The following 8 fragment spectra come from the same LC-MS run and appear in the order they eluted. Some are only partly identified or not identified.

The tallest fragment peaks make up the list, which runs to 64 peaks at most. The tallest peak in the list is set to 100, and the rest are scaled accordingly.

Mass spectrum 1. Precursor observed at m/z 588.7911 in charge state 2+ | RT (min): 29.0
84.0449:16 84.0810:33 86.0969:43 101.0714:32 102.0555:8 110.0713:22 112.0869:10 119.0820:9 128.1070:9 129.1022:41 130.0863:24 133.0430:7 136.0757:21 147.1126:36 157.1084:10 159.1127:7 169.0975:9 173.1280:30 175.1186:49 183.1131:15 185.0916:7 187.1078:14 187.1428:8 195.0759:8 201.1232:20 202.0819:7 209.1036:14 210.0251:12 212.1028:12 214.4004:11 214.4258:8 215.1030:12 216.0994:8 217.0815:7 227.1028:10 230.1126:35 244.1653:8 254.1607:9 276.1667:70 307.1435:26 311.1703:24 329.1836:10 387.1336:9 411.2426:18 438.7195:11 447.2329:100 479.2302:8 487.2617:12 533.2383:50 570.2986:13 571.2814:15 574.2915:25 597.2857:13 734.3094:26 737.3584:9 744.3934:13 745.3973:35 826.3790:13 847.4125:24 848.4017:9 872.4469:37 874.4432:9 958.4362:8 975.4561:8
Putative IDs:
  VTQLSNPEC[+57.0215]K with an M+1 precursor	99%
Bonds covered: 6 of 9 | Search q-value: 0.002 | Residues whose order the peaks leave open: V1-T2, S5-N6, P7-E8
Interpreted peaks: imm E-H2O 84.0449, imm K-NH3 84.0810, imm L/I 86.0969, imm Q 101.0714, imm E 102.0555, y1-H2O 129.1022, y1-NH3 130.0863, imm C(cam) 133.0430, y1 147.1126, a2 173.1280, b2-H2O 183.1131, b2 201.1232, y2 307.1435, b3-H2O 311.1703, b3 329.1836, internal-PEC[+57.0215] 387.1336, y8-H2O 2+ 479.2302, y4 533.2383, y6 734.3094, y8-NH3 958.4362, y8 975.4561

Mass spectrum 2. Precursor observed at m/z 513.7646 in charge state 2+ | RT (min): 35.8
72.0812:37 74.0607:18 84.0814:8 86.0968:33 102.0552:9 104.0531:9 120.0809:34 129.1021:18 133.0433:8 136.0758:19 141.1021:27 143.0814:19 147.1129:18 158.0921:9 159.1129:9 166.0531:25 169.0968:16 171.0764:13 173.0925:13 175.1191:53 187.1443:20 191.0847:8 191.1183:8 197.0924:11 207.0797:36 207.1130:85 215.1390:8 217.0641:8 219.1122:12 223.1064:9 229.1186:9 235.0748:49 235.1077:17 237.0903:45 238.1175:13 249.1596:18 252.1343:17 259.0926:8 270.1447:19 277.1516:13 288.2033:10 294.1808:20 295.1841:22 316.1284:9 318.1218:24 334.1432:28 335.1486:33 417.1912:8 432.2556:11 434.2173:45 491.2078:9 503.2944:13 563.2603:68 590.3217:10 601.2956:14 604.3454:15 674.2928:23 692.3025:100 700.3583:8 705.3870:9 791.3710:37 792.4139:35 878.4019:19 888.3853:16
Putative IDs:
  SFSTTAVSAR	90%
Bonds covered: 6 of 9 | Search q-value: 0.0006 | Cleavage: one end was not made by the enzyme | Residues whose order the peaks leave open: S1-F2, V7-A9
Interpreted peaks: imm V 72.0812, imm T 74.0607, imm F 120.0809, y1-NH3 158.0921, y1 175.1191, a2 207.1130, b2 235.1077, y4 432.2556, y5 503.2944, y6 604.3454, y7 705.3870, y8 792.4139

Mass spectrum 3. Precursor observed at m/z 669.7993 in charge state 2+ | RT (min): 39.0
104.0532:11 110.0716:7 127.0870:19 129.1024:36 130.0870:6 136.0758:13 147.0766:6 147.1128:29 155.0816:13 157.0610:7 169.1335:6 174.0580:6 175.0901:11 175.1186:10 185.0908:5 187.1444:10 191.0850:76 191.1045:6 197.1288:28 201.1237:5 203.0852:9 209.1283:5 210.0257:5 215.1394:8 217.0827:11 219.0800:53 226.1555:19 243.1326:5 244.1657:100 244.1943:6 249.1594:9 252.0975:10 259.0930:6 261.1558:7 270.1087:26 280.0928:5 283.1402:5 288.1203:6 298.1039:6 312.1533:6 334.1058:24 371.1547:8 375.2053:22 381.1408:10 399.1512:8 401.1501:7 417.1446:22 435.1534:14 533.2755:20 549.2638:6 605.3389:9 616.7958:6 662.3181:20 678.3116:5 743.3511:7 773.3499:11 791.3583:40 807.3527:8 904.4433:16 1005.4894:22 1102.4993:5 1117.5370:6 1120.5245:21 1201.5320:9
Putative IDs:
  M[+15.9949]ADTIEEGTMPK	99%
Bonds covered: 9 of 11 | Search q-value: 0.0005 | Cleavage: one end was not made by the enzyme | Residues whose order the peaks leave open: M1-A2, G8-T9
Interpreted peaks: imm M 104.0532, y1-H2O 129.1024, y1-NH3 130.0870, y1 147.1128, b2-CH4SO 155.0816, internal-TI-CO 187.1444, a2 191.0850, internal-TI-H2O 197.1288, internal-TI 215.1394, internal-DT 217.0827, b2 219.0800, y2-H2O 226.1555, internal-IE 243.1326, y2 244.1657, internal-EE 259.0930, b3-CH4SO 270.1087, internal-ADT 288.1203, b3 334.1058, b4-CH4SO 371.1547, y3 375.2053, b4-H2O 417.1446, b4 435.1534, y5 533.2755, y6 662.3181, y7-H2O 773.3499, y7 791.3583, y8 904.4433, y9 1005.4894, y10-H2O 1102.4993, y10 1120.5245

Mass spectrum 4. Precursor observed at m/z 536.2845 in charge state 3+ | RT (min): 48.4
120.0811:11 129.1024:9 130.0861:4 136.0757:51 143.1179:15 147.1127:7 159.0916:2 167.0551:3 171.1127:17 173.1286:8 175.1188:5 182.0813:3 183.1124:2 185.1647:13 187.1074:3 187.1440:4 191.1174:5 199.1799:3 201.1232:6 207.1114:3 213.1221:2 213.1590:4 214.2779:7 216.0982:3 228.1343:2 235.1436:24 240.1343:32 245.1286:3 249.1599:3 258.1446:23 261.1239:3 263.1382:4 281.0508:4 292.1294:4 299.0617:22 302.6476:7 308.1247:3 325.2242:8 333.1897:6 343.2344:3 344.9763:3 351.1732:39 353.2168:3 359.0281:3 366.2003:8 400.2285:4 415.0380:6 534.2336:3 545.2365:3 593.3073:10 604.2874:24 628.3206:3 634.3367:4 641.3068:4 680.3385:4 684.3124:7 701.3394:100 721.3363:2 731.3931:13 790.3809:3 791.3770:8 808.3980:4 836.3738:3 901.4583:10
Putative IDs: none found

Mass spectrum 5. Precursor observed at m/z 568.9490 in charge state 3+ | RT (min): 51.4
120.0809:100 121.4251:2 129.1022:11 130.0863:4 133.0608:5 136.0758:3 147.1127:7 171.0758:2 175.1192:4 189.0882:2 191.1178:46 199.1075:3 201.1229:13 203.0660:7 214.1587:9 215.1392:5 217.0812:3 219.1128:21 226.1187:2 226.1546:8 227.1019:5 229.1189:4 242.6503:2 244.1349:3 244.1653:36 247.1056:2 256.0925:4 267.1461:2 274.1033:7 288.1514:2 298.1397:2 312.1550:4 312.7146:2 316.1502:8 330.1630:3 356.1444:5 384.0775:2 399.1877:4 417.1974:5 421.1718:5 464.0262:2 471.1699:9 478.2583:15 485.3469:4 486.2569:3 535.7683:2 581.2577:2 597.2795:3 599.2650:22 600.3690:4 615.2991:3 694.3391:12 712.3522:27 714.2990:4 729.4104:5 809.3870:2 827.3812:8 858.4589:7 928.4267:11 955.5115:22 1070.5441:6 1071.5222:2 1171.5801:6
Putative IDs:
  FASDITDPEEDKIPK	99%
Bonds covered: 11 of 14 | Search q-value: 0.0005 | Cleavage: one end was not made by the enzyme | Residues whose order the peaks leave open: F1-A2, S3-D4, K12-I13
Interpreted peaks: imm F 120.0809, y1-H2O 129.1022, y1-NH3 130.0863, y1 147.1127, internal-TD-CO 189.0882, a2 191.1178, internal-PE-CO 199.1075, internal-DI-CO 201.1229, internal-SD 203.0660, internal-IT 215.1392, internal-TD 217.0812, b2 219.1128, y2-H2O 226.1546, internal-PE 227.1019, internal-DI 229.1189, y2 244.1653, internal-ASD-H2O 256.0925, internal-ASD 274.1033, internal-SDI-H2O 298.1397, internal-DIT-H2O 312.1550, internal-SDI 316.1502, internal-DIT 330.1630, internal-PEE 356.1444, internal-SDIT 417.1974, b4 421.1718, internal-DPEE 471.1699, y8 2+ 478.2583, y4 485.3469, internal-EDKI 486.2569, y9 2+ 535.7683, internal-PEEDK 599.2650, y5 600.3690, internal-PEEDKI 712.3522, y6 729.4104, y7 858.4589, y8 955.5115, y9 1070.5441, y10 1171.5801

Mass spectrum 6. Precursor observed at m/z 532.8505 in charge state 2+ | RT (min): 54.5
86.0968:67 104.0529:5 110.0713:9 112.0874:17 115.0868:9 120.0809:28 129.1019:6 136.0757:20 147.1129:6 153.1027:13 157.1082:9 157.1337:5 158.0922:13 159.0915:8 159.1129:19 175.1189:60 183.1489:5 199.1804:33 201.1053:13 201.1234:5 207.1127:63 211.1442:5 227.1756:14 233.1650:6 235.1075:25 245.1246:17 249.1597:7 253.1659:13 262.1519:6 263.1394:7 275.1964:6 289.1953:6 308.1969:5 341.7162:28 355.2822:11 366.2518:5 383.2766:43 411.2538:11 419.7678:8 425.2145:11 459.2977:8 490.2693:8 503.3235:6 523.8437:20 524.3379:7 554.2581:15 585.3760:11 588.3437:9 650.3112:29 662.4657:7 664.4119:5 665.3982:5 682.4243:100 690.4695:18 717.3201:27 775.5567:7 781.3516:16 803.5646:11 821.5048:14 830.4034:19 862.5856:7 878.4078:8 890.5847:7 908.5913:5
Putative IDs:
  LLRPPIISR	99%
Bonds covered: 7 of 8 | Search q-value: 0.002 | Cleavage: one end was not made by the enzyme | Residues whose order the peaks leave open: none
Interpreted peaks: imm L/I 86.0968, imm R-NH3 112.0874, y1-H2O 157.1082, y1-NH3 158.0922, y1 175.1189, internal-PI-CO 183.1489, a2 199.1804, internal-IS 201.1234, internal-PI 211.1442, b2 227.1756, y2-NH3 245.1246, y2 262.1519, b5 2+ 289.1953, internal-PPI 308.1969, y6 2+ 341.7162, a3 355.2822, b3-NH3 366.2518, b3 383.2766, y7-NH3 2+ 411.2538, y7 2+ 419.7678, parent-H2O 2+ 523.8437, parent-NH3 2+ 524.3379, y5 585.3760, y6-H2O 664.4119, y6-NH3 665.3982, y6 682.4243, b6 690.4695, y7-NH3 821.5048, a8 862.5856, b8 890.5847

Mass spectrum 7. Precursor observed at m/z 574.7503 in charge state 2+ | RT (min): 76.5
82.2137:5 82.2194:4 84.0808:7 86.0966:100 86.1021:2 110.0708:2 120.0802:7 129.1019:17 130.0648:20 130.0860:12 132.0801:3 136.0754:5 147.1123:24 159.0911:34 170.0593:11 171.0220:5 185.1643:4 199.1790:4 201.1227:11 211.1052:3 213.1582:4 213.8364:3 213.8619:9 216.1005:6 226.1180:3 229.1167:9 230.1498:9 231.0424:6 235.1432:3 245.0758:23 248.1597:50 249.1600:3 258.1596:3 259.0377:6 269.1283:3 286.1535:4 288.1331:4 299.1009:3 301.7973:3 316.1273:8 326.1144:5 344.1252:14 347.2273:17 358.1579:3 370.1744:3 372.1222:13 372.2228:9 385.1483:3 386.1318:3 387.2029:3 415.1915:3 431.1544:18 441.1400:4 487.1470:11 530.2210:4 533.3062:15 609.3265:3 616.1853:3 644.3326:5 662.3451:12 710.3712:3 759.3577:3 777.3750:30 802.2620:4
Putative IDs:
  C[+39.9949]DIDEWVTK	75%
  anything else	25%
Interpreted peaks: imm K-NH3 84.0808, imm L/I 86.0966, y1-H2O 129.1019, y1-NH3 130.0860, y1 147.1123, imm W 159.0911, internal-VT 201.1227, internal-DI 229.1167, y2-H2O 230.1498, a2 231.0424, internal-DE 245.0758, y2 248.1597, internal-WV-CO 258.1596, b2 259.0377, internal-WV 286.1535, internal-EW-CO 288.1331, internal-EW 316.1273, a3 344.1252, y3 347.2273, internal-IDE 358.1579, b3 372.1222, internal-WVT 387.2029, internal-DEW 431.1544, b4 487.1470, internal-DEWV 530.2210, y4 533.3062, b5 616.1853, y5-H2O 644.3326, y5 662.3451, y6-H2O 759.3577, y6 777.3750, b6 802.2620

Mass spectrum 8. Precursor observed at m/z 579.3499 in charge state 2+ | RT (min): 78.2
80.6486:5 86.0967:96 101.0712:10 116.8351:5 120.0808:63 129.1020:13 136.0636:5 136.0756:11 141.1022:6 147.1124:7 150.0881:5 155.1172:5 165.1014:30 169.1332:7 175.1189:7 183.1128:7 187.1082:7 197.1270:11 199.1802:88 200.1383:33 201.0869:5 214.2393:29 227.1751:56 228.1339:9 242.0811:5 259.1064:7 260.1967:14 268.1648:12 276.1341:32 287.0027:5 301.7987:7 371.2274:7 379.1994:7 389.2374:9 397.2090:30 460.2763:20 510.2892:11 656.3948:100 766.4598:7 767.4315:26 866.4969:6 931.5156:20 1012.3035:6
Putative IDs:
  LLFQPVAELK	99%
Bonds covered: 6 of 9 | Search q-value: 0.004 | Cleavage: one end was not made by the enzyme | Residues whose order the peaks leave open: F3-Q4, P5-V6
Interpreted peaks: imm L/I 86.0967, imm Q 101.0712, imm F 120.0808, y1-H2O 129.1020, y1 147.1124, internal-PV-CO 169.1332, internal-PV 197.1270, a2 199.1802, internal-AE 201.0869, b2 227.1751, y2 260.1967, internal-PVA 268.1648, internal-FQ 276.1341, y3-H2O 371.2274, y3 389.2374, internal-PVAE 397.2090, y4 460.2763, internal-PVAEL 510.2892, y6 656.3948, y7-NH3 767.4315, y8 931.5156

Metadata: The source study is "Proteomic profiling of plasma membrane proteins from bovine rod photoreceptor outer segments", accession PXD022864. The study covers Bos taurus and Mus musculus. The protein sample was treated with trypsin for digestion. Instrument used: Q Exactive HF. Fragmentation used: HCD.